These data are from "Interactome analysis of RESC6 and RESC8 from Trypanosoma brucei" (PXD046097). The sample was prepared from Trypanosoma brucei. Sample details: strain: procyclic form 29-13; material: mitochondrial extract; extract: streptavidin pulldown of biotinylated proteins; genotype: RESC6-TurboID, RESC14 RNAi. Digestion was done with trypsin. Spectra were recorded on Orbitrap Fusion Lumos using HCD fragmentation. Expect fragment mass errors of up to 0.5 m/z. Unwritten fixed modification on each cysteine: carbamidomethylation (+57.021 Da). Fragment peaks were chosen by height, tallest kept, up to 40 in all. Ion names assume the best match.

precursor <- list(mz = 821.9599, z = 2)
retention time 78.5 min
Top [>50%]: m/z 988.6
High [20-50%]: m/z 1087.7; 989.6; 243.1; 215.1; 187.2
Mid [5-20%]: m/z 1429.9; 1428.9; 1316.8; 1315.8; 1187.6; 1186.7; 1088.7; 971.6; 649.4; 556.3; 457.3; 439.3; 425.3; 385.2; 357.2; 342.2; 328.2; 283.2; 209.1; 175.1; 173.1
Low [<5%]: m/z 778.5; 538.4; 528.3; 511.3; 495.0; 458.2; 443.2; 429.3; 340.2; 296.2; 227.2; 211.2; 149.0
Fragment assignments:
175.1: y1 +R
649.4: y5
778.5: y6 +E
988.6: y8 +PL
495.0: y8^2
1087.7: y9 +V
1186.7: y10 +V
1315.8: y11 +E
1428.9: y12 +L
215.1: b2 +TL
328.2: b3 +L
457.3: b4 +E
556.3: b5 +V
971.6: y8-NH3
439.3: b4-H2O
538.4: b5-H2O
187.2: a2
429.3: a4
528.3: a5
458.2: b4 iso1
989.6: y8 iso1
1088.7: y9 iso1
1187.6: y10 iso1
1316.8: y11 iso1
1429.9: y12 iso1
Best candidate: TLLEVVPLETLMER
Estimated confidence: near certain, 99%
Modified residues: none | Precursor error: +2.5 ppm | Backbone bonds with an ion: 8 of 13 | From protein: NAD-specific glutamate dehydrogenase (Tb09.160.4310, Q38EX6) | Taxon: Trypanosoma brucei | Observed mass: 1641.905 Da